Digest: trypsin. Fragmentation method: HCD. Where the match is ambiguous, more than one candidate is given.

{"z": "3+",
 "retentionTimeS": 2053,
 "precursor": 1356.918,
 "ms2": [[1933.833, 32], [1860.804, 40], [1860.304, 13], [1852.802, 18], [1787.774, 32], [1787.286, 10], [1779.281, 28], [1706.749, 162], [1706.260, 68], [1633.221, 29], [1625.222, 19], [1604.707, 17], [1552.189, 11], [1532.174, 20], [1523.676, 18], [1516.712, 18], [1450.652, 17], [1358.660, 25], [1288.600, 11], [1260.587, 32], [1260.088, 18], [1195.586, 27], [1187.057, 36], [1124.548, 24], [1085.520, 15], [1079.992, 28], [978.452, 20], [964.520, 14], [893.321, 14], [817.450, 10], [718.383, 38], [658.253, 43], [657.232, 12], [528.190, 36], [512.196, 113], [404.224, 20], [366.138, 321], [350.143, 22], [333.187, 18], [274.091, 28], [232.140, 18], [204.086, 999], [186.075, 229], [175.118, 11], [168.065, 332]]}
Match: ITPNNNGTYAC[Carbamidomethyl]FVSNLATGR carrying about 1899 Da of N-glycan of unsettled composition 90%
Measured neutral mass: 4067.732 Da
Peak annotations: 168.065 = ox HexNAc-2H2O | 175.118 = y1 | 186.075 = ox HexNAc-H2O | 204.086 = ox HexNAc | 232.140 = y2 | 333.187 = y3 | 366.138 = ox HexHexNAc | 404.224 = y4 | 512.196 = ox HexHexNAcFuc | 528.190 = ox Hex2HexNAc | 718.383 = y7 | 817.450 = y8 | 964.520 = y9 | 978.452 = y18++ | 1085.520 = Y0++ | 1124.548 = y10 | 1187.057 = Y1++ | 1195.586 = y11 | 1260.088 = Y1+Fuc++ | 1260.587 = Y1+Fuc++ 13C | 1288.600 = Y2++ | 1358.660 = y12 | 1450.652 = Y4++ | 1516.712 = y14